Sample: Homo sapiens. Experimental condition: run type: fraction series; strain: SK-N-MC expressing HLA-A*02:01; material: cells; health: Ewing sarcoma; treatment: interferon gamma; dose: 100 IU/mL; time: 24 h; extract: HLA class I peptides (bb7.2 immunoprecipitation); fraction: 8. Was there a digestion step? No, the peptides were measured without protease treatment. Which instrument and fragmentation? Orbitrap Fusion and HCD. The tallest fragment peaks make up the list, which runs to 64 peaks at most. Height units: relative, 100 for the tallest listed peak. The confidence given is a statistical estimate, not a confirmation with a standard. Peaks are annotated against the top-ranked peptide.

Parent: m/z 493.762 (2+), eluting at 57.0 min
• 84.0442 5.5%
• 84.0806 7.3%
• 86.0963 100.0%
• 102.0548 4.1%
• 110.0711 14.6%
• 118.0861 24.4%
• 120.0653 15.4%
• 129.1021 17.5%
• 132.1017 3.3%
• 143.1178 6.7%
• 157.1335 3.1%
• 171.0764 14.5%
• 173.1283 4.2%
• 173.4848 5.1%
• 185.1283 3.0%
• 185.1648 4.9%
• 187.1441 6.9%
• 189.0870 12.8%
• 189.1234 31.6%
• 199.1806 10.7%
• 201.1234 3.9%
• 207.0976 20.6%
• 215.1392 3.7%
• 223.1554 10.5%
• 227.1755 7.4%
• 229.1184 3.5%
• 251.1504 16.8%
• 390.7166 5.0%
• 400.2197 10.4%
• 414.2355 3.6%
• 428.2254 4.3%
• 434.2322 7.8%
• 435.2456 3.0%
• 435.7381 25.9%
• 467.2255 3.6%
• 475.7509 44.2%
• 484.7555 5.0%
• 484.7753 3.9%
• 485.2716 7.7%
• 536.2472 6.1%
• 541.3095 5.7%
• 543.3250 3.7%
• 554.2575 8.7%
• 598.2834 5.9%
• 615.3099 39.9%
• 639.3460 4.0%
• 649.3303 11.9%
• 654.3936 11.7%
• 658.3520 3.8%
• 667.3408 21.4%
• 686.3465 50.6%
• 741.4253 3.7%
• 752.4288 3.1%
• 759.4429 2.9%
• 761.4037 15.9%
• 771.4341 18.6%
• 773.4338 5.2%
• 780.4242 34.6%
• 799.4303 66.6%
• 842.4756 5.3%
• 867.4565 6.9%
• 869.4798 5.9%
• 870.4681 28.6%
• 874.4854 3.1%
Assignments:
86.0963 → imm. L/I
102.0548 → y1-H2O
110.0711 → imm. H
120.0653 → y1
189.0870 → y2-H2O
207.0976 → y2
223.1554 → a2
251.1504 → b2
390.7166 → b7^2+
434.2322 → b8^2+
467.2255 → b4
484.7555 → prec-H2O^2+
536.2472 → b5-H2O
554.2575 → b5
639.3460 → a6
649.3303 → b6-H2O
667.3408 → b6
752.4288 → a7
780.4242 → b7
867.4565 → b8
Likeliest peptide: HLTDSLLST
Confidence: 99%
PTMs: none
Formula: C42H71N11O16
Calculated mass: 985.5080 Da
Cleavages seen: 6 of 8
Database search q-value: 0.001
Species: Homo sapiens
Precursor neutral mass: 985.509 Da
Stretches of unproven order: H1-L2, T3-D4
Further peaks fit a co-eluting peptide: GVDRIISQV [z=2] - y1 118.0861, b4 428.2254, b5 541.3095, b6 654.3936, b7 741.4253, b8 869.4798